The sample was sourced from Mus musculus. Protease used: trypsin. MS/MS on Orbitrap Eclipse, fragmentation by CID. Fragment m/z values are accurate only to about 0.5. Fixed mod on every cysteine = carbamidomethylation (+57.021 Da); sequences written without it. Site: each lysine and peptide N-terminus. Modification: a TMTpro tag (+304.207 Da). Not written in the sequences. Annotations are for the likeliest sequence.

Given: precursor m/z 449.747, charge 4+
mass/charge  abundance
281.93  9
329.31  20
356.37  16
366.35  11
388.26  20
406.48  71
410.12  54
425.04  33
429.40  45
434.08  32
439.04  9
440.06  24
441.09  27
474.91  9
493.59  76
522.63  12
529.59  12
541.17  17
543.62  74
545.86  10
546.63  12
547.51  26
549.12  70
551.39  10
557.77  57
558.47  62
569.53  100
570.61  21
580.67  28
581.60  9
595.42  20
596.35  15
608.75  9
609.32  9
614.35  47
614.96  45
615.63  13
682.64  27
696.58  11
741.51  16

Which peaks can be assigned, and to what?
b1 or b4^2 (406.48) | y7^3 (410.12) | y4^2 (425.04) | b5^2 (474.91) | y5^2 (493.59) | b6^2 (543.62) | y6^2 (557.77) | b2 (569.53) | b2 M+1 (570.61) | y2 (580.67) | y2 M+1 (581.60) | y7^2 (614.35) | b3 (682.64)

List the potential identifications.
TYLEHHMEK (confidence 99%)